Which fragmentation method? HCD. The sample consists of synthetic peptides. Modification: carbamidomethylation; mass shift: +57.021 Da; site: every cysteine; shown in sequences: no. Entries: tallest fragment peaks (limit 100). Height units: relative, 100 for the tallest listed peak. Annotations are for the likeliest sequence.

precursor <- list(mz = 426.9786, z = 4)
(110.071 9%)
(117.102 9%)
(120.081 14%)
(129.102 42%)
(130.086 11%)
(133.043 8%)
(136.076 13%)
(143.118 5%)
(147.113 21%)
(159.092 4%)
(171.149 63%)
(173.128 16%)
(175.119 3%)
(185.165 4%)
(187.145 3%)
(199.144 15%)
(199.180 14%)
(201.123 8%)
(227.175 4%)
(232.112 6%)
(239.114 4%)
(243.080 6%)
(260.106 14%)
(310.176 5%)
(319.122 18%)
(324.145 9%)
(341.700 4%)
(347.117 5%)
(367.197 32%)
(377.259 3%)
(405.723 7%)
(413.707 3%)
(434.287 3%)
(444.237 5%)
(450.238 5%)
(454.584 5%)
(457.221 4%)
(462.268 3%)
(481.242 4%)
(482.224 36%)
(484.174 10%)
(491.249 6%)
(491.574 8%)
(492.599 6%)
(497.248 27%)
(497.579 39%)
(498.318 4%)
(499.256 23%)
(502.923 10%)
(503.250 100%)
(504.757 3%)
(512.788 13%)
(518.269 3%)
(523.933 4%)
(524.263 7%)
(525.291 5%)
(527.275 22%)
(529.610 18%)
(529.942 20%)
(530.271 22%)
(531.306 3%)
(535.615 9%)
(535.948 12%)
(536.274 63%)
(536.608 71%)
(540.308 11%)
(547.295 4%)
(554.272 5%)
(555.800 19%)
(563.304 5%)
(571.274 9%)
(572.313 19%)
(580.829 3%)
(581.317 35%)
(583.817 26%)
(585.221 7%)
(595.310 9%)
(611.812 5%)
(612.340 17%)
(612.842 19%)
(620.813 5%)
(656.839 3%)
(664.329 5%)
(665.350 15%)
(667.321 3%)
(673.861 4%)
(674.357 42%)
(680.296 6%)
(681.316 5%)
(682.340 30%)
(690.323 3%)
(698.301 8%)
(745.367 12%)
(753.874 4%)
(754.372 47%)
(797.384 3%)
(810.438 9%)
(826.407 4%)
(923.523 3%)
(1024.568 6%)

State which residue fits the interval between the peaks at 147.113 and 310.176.
A gap of 163.063 fits tyrosine (Y), residue mass 163.063.

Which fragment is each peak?
* 110.071 = H immonium
* 129.102 = y1-H2O
* 130.086 = y1-NH3
* 133.043 = C(cam) immonium
* 136.076 = Y immonium
* 147.113 = y1
* 159.092 = W immonium
* 171.149 = a2
* 199.144 = b2
* 310.176 = y2
* 367.197 = y3
* 481.242 = y4
* 484.174 = internal CWH
* 502.923 = y12^3+
* 535.948 = y13^3+
* 547.295 = b9-H2O^2+
* 572.313 = y10-NH3^2+
* 580.829 = y10^2+
* 585.221 = internal CWHT
* 612.842 = b10^2+
* 664.329 = y6-NH3
* 665.350 = y11-NH3^2+
* 673.861 = y11^2+
* 745.367 = y12-NH3^2+
* 753.874 = y12^2+

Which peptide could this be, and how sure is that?
* VVCWHTLKSLNGYK (confidence 99%)